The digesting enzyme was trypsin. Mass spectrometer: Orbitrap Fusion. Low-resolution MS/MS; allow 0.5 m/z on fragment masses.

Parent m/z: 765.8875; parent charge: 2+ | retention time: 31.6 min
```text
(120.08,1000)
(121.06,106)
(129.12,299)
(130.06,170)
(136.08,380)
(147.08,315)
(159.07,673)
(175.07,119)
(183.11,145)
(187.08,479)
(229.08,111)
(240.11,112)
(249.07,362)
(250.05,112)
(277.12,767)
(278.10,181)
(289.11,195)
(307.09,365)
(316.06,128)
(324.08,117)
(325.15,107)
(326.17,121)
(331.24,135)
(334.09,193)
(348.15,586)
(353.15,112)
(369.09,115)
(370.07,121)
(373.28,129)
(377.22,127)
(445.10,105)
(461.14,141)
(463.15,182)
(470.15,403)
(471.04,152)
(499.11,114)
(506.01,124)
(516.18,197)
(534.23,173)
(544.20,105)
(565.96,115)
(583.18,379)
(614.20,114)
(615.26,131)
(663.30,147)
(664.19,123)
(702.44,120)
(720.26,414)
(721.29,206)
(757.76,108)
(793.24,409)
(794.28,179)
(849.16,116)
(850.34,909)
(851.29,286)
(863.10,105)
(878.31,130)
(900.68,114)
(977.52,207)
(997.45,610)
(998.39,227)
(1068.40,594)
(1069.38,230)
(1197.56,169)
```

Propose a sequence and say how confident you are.
* SVFEAFGPILYC(+57.02)K (99%)

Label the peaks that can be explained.
147.08 (y1); 307.09 (y2); 470.15 (y3); 583.18 (y4); 793.24 (y6); 850.34 (y7); 997.45 (y8); 499.11 (y8^2); 1068.40 (y9); 1197.56 (y10); 187.08 (b2); 334.09 (b3); 463.15 (b4); 534.23 (b5); 129.12 (y1-H2O); 289.11 (y2-H2O); 316.06 (b3-H2O); 445.10 (b4-H2O); 516.18 (b5-H2O); 663.30 (b6-H2O); 720.26 (b7-H2O); 159.07 (a2); 120.08 (immonium F); 136.08 (immonium Y); 471.04 (y3 isotope); 721.29 (b7-H2O isotope); 794.28 (y6 isotope); 851.29 (y7 isotope); 998.39 (y8 isotope); 1069.38 (y9 isotope)

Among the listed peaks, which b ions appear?
b2, b3, b4 and b5.

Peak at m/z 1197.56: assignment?
m/z 1197.56 is due to y10, that is, the last 10 residues (EAFGPILYCK), charge 1+.

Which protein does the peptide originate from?
Poly(U)-binding-splicing factor hfp (hfp, Q8T6B9, Drosophila melanogaster), residues 245 to 257.